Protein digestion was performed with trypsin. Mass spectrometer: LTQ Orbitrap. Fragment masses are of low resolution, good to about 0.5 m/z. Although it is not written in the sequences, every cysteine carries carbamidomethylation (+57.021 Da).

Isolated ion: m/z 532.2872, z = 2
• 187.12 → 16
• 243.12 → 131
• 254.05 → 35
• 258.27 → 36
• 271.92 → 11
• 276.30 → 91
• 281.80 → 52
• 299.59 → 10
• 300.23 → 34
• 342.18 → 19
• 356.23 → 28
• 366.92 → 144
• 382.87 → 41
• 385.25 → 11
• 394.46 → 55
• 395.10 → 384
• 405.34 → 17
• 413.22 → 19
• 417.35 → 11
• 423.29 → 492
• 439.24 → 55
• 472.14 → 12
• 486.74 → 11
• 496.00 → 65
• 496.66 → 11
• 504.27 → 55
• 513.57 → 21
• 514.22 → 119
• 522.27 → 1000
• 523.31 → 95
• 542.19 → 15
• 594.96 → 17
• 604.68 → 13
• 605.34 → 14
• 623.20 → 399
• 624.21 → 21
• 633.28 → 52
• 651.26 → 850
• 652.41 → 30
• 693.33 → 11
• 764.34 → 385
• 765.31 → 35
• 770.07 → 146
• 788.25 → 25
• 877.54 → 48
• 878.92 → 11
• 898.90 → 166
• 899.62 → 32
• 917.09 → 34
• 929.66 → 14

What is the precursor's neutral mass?
1062.560 Da, from (m/z − 1.00728) × 2.

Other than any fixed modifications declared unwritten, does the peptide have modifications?
No reportable modification.

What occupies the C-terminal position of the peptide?
Lysine, symbol K.

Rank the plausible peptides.
EGILEVFEK [0.99]

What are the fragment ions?
258.27  y2-18
276.30  y2
300.23  b3
382.87  y6(2+)
395.10  b4-18
423.29  y3
439.24  y7(2+)
504.27  y4-18
514.22  a5
522.27  y4
623.20  b6-18
624.21  b6-18+i
633.28  y5-18
651.26  y5
652.41  y5+i
764.34  y6
765.31  y6+i
788.25  b7
877.54  y7
899.62  b8-18

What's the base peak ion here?
It is y4 at m/z 522.27: the last 4 residues (VFEK), charge 1+.

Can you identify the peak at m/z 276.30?
You are looking at y2 at m/z 276.30, which corresponds to the last 2 residues (EK), charge 1+.

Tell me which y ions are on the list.
y2, y3, y4, y5, y6 and y7.

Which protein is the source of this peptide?
Uncharacterized protein (NPIL_104201, A0A8X6R3K9), residues 66 to 74.